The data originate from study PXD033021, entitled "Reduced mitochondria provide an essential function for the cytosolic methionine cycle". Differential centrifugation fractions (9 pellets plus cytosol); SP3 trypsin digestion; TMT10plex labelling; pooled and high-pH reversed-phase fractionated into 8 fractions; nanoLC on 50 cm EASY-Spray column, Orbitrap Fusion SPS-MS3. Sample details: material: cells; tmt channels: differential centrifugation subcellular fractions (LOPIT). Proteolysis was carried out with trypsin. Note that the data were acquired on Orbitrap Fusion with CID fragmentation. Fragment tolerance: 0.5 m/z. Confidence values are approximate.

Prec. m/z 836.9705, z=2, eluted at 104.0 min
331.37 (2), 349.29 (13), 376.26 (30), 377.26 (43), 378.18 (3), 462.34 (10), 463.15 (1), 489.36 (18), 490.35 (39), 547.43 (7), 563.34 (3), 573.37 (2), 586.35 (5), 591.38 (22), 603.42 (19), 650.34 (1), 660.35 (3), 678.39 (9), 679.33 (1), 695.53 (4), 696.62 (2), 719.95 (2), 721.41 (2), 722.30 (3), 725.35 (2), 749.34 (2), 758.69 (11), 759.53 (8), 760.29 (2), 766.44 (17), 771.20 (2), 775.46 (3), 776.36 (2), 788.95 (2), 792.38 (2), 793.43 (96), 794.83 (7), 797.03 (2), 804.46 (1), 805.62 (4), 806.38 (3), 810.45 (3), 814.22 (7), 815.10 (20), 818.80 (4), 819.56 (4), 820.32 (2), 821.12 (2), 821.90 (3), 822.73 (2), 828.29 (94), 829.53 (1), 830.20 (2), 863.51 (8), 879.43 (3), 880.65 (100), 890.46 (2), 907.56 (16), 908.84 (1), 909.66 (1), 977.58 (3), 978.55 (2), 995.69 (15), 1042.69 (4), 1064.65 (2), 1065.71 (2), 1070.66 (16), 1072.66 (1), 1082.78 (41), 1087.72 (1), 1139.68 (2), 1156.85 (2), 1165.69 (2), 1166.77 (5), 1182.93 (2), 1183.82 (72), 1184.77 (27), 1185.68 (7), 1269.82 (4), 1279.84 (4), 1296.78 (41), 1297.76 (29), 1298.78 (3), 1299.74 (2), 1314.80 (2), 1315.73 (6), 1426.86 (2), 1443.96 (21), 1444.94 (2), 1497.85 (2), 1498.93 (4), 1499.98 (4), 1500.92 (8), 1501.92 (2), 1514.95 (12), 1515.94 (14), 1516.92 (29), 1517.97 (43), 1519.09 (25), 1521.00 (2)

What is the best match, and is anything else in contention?
[+229.1629]-FITSDNYNLK[+229.1629], 0.99

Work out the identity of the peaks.
349.29 -> a1; 376.26 -> y1; 377.26 -> b1; 378.18 -> b1+i; 462.34 -> a2; 489.36 -> y2; 490.35 -> b2; 563.34 -> a3; 573.37 -> b3-H2O; 591.38 -> b3; 603.42 -> y3; 660.35 -> b4-H2O; 678.39 -> b4; 679.33 -> b4+i; 766.44 -> y4; 775.46 -> b5-H2O; 776.36 -> b5-H2O+i; 793.43 -> b5; 828.29 -> precursor-H2O(2+); 863.51 -> y5-NH3; 880.65 -> y5; 907.56 -> b6; 977.58 -> y6-H2O; 995.69 -> y6; 1042.69 -> a7; 1064.65 -> y7-H2O; 1070.66 -> b7; 1082.78 -> y7; 1165.69 -> y8-H2O; 1183.82 -> y8; 1269.82 -> a9; 1296.78 -> y9

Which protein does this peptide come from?
AP-4 complex subunit epsilon (PAPYR_6593, A0ABQ8ULY5), residues 435 to 444.